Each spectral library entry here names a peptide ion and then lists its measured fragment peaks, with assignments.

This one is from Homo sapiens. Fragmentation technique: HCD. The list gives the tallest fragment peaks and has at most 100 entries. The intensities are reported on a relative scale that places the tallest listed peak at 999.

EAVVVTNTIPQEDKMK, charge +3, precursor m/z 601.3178
1. (129.102 m/z, 27) y1-H2O
2. (130.086 m/z, 11) y1-NH3
3. (147.112 m/z, 19) y1
4. (155.081 m/z, 56)
5. (171.149 m/z, 106) int. VV-CO
6. (173.092 m/z, 104) a2
7. (173.128 m/z, 14) int. VT-CO
8. (183.076 m/z, 60) b2-H2O
9. (187.143 m/z, 12)
10. (188.102 m/z, 10) int. TN-CO
11. (198.087 m/z, 25) int. TN-H2O
12. (199.144 m/z, 71) int. VV
13. (201.087 m/z, 147) b2
14. (201.123 m/z, 30) int. VT
15. (216.098 m/z, 69) int. TN
16. (226.118 m/z, 23) int. PQ
17. (254.150 m/z, 77)
18. (278.153 m/z, 20) y2
19. (282.145 m/z, 103) b3-H2O
20. (284.008 m/z, 16)
21. (297.155 m/z, 16) int. VTN-H2O
22. (299.134 m/z, 98)
23. (300.157 m/z, 62) b3
24. (311.171 m/z, 18) int. NTI-H2O
25. (315.165 m/z, 14) int. VTN
26. (317.145 m/z, 90) y5-NH3++
27. (329.183 m/z, 11) int. NTI
28. (353.218 m/z, 117)
29. (355.159 m/z, 18) int. PQE
30. (371.192 m/z, 11)
31. (381.213 m/z, 138) b4-H2O
32. (384.223 m/z, 14)
33. (385.208 m/z, 12)
34. (398.202 m/z, 80)
35. (399.220 m/z, 30) b4
36. (402.232 m/z, 12)
37. (406.247 m/z, 34) y3
38. (412.219 m/z, 63)
39. (416.213 m/z, 73) int. VTNT
40. (430.230 m/z, 24) int. TNTI
41. (438.218 m/z, 124) y7++
42. (470.187 m/z, 37) int. PQED
43. (480.285 m/z, 23) b5-H2O
44. (483.290 m/z, 12)
45. (494.758 m/z, 11) y8++
46. (496.995 m/z, 23)
47. (497.272 m/z, 30)
48. (498.286 m/z, 17) b5
49. (501.301 m/z, 25)
50. (511.287 m/z, 70)
51. (515.282 m/z, 25)
52. (521.273 m/z, 37) y4
53. (529.299 m/z, 33)
54. (545.283 m/z, 15) y9++
55. (581.331 m/z, 10) b6-H2O
56. (596.338 m/z, 15)
57. (598.282 m/z, 59) int. PQEDK
58. (610.352 m/z, 25)
59. (611.345 m/z, 12)
60. (628.368 m/z, 10)
61. (643.821 m/z, 29) y11-H2O++
62. (644.318 m/z, 32) y11-NH3++
63. (650.313 m/z, 24) y5
64. (652.828 m/z, 214) y11++
65. (693.354 m/z, 22) y12-H2O++
66. (693.856 m/z, 31) y12-NH3++
67. (702.361 m/z, 175) y12++
68. (711.311 m/z, 30)
69. (729.321 m/z, 51) int. PQEDKM
70. (742.888 m/z, 11) y13-H2O++
71. (743.388 m/z, 24) y13-NH3++
72. (747.329 m/z, 21)
73. (751.895 m/z, 103) y13++
74. (761.349 m/z, 13) y6-NH3
75. (778.383 m/z, 30) y6
76. (796.423 m/z, 28) b8-H2O
77. (797.416 m/z, 17)
78. (801.432 m/z, 30) y14++
79. (814.428 m/z, 22) b8
80. (831.462 m/z, 23)
81. (840.398 m/z, 13)
82. (857.414 m/z, 41) y7-H2O
83. (875.428 m/z, 999) y7
84. (918.484 m/z, 55)
85. (988.510 m/z, 84) y8
86. (1031.568 m/z, 17)
87. (1089.558 m/z, 59) y9
88. (1203.607 m/z, 36) y10
89. (1304.641 m/z, 42) y11
P(correct): 0.99

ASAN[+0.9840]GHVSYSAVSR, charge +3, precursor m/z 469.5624
1. (110.072 m/z, 112) imm H
2. (113.071 m/z, 82)
3. (129.103 m/z, 709)
4. (130.087 m/z, 67)
5. (131.082 m/z, 368) a2
6. (136.076 m/z, 70) imm Y
7. (141.066 m/z, 56) b2-H2O
8. (143.118 m/z, 50) int. AV-CO
9. (147.113 m/z, 111)
10. (159.077 m/z, 261) b2
11. (164.082 m/z, 35)
12. (167.082 m/z, 46)
13. (171.113 m/z, 15) int. AV
14. (175.119 m/z, 71) y1
15. (183.114 m/z, 24)
16. (185.165 m/z, 476)
17. (195.088 m/z, 107) int. GH
18. (200.140 m/z, 167)
19. (209.140 m/z, 29) int. HV-CO
20. (212.102 m/z, 55) b3-H2O
21. (213.160 m/z, 100)
22. (226.119 m/z, 46)
23. (237.135 m/z, 38) int. HV
24. (240.134 m/z, 41) int. SAV-H2O
25. (245.125 m/z, 41) y2-NH3
26. (257.162 m/z, 38)
27. (258.146 m/z, 74) int. SAV
28. (262.151 m/z, 83) y2
29. (264.110 m/z, 17)
30. (275.172 m/z, 33)
31. (282.120 m/z, 32)
32. (294.156 m/z, 49) int. GHV
33. (310.115 m/z, 180) int. N[+0.9840]GH
34. (313.224 m/z, 15)
35. (335.147 m/z, 39)
36. (353.158 m/z, 73)
37. (361.221 m/z, 99) y3
38. (363.141 m/z, 47)
39. (366.936 m/z, 56)
40. (374.240 m/z, 57)
41. (381.151 m/z, 117) int. AN[+0.9840]GH
42. (381.191 m/z, 38) int. GHVS
43. (409.183 m/z, 102) int. N[+0.9840]GHV
44. (424.926 m/z, 58)
45. (432.256 m/z, 118) y4
46. (440.188 m/z, 32)
47. (450.171 m/z, 37)
48. (452.226 m/z, 84)
49. (462.208 m/z, 31)
50. (479.981 m/z, 17)
51. (480.221 m/z, 132)
52. (490.737 m/z, 55)
53. (496.216 m/z, 37)
54. (498.763 m/z, 27)
55. (499.252 m/z, 727)
56. (503.262 m/z, 168) y9++
57. (514.251 m/z, 31)
58. (519.290 m/z, 249) y5
59. (531.771 m/z, 187) y10++
60. (539.257 m/z, 40)
61. (549.244 m/z, 38)
62. (554.786 m/z, 30)
63. (563.300 m/z, 206)
64. (567.253 m/z, 103)
65. (578.259 m/z, 49)
66. (580.282 m/z, 55) y11-H2O++
67. (580.773 m/z, 44) y11-NH3++
68. (589.285 m/z, 389) y11++
69. (598.819 m/z, 226)
70. (615.794 m/z, 78) y12-H2O++
71. (618.295 m/z, 34)
72. (624.260 m/z, 87)
73. (624.803 m/z, 436) y12++
74. (653.818 m/z, 32)
75. (654.295 m/z, 18)
76. (655.362 m/z, 240)
77. (659.315 m/z, 75) y13-H2O++
78. (668.320 m/z, 256) y13++
79. (673.310 m/z, 31)
80. (682.352 m/z, 215) y6
81. (691.343 m/z, 45)
82. (723.330 m/z, 92)
83. (751.375 m/z, 44) y7-H2O
84. (752.358 m/z, 33) y7-NH3
85. (769.385 m/z, 999) y7
86. (772.387 m/z, 78)
87. (790.406 m/z, 16)
88. (817.348 m/z, 17)
89. (823.400 m/z, 30)
90. (851.406 m/z, 77)
91. (868.454 m/z, 515) y8
92. (883.409 m/z, 38)
93. (900.442 m/z, 50)
94. (922.460 m/z, 18)
95. (936.476 m/z, 28)
96. (979.489 m/z, 52)
97. (980.473 m/z, 43)
98. (997.496 m/z, 874)
99. (1005.517 m/z, 32) y9
100. (1035.551 m/z, 34)
P(correct): 0.99

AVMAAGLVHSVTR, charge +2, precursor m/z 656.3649
1. (110.071 m/z, 13) imm H
2. (120.081 m/z, 15)
3. (126.128 m/z, 16)
4. (129.102 m/z, 18)
5. (136.076 m/z, 36)
6. (143.118 m/z, 170) a2
7. (155.118 m/z, 30)
8. (171.113 m/z, 144) b2
9. (175.090 m/z, 33) int. MA-CO
10. (175.119 m/z, 82) y1
11. (183.113 m/z, 39)
12. (183.149 m/z, 238)
13. (197.129 m/z, 28)
14. (200.139 m/z, 157)
15. (203.085 m/z, 59) int. MA
16. (211.124 m/z, 13)
17. (211.144 m/z, 363)
18. (228.134 m/z, 40)
19. (242.149 m/z, 38) int. AGL
20. (249.160 m/z, 13)
21. (257.132 m/z, 76)
22. (258.109 m/z, 17)
23. (274.122 m/z, 59) int. MAA
24. (276.167 m/z, 16) y2
25. (285.192 m/z, 26)
26. (296.233 m/z, 41)
27. (300.165 m/z, 14)
28. (302.153 m/z, 156) b3
29. (305.161 m/z, 31)
30. (313.188 m/z, 53) int. AAGL
31. (324.228 m/z, 143)
32. (328.168 m/z, 13)
33. (330.147 m/z, 14)
34. (339.202 m/z, 37)
35. (341.255 m/z, 25)
36. (345.159 m/z, 40)
37. (345.197 m/z, 15) a4
38. (373.190 m/z, 99) b4
39. (375.236 m/z, 15) y3
40. (391.200 m/z, 26)
41. (399.207 m/z, 14)
42. (412.256 m/z, 13)
43. (416.234 m/z, 35) a5
44. (424.290 m/z, 27)
45. (432.255 m/z, 14)
46. (434.752 m/z, 48) y8++
47. (444.225 m/z, 39) b5
48. (452.287 m/z, 163)
49. (462.268 m/z, 120) y4
50. (468.247 m/z, 31)
51. (470.272 m/z, 98) y9++
52. (501.249 m/z, 39) b6
53. (505.791 m/z, 106) y10++
54. (520.253 m/z, 15)
55. (566.282 m/z, 17)
56. (571.311 m/z, 226) y11++
57. (576.289 m/z, 32)
58. (577.281 m/z, 16)
59. (581.330 m/z, 140)
60. (586.333 m/z, 101)
61. (590.307 m/z, 32)
62. (594.300 m/z, 999)
63. (599.326 m/z, 321) y5
64. (603.243 m/z, 33)
65. (614.324 m/z, 52)
66. (620.848 m/z, 13) y12++
67. (622.329 m/z, 82)
68. (622.828 m/z, 123)
69. (637.804 m/z, 17)
70. (646.305 m/z, 33)
71. (647.343 m/z, 36)
72. (648.316 m/z, 41)
73. (649.307 m/z, 57)
74. (650.329 m/z, 17)
75. (651.352 m/z, 13)
76. (658.414 m/z, 30)
77. (663.322 m/z, 84)
78. (693.381 m/z, 14)
79. (698.397 m/z, 214) y6
80. (705.330 m/z, 41)
81. (716.329 m/z, 146)
82. (792.365 m/z, 36)
83. (793.358 m/z, 14)
84. (804.403 m/z, 53)
85. (807.424 m/z, 59)
86. (811.477 m/z, 90) y7
87. (868.499 m/z, 457) y8
88. (920.480 m/z, 58)
89. (921.409 m/z, 22)
90. (933.459 m/z, 25)
91. (934.448 m/z, 36)
92. (939.537 m/z, 358) y9
93. (951.368 m/z, 13)
94. (1004.492 m/z, 27)
95. (1010.574 m/z, 288) y10
96. (1033.501 m/z, 28)
97. (1034.520 m/z, 15)
98. (1083.565 m/z, 79)
99. (1085.589 m/z, 14)
100. (1141.617 m/z, 186) y11
P(correct): 0.99